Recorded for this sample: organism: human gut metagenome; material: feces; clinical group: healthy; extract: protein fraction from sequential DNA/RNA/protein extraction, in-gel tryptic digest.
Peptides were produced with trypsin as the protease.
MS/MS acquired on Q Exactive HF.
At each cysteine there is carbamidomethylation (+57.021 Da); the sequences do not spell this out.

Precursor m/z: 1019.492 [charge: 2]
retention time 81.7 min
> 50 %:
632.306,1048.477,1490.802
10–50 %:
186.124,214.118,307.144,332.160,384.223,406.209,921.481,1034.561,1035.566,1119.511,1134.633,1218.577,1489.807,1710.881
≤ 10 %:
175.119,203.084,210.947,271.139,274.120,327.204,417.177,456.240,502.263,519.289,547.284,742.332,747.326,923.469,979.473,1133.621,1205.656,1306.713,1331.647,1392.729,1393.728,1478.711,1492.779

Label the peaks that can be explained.
307.144 (y2); 406.209 (y3); 632.306 (y5); 747.326 (y6); 1048.477 (y9); 1119.511 (y10); 1218.577 (y11); 1331.647 (y12); 1478.711 (y13); 203.084 (b2); 274.120 (b3); 271.139 (internal-AAGA); 417.177 (internal-PGFD)

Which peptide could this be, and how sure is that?
- AMAAGASFIVAPGFDPEVCK - 99%
Probable co-eluting peptide: NVLGYPSTAVLPYSQALSR, charge 2, m/z 1018.55; its peaks: 175.119 (y1); 214.118 (b2); 327.204 (b3); 384.223 (b4); 547.284 (b5); 1034.561 (y9); 1133.621 (y10)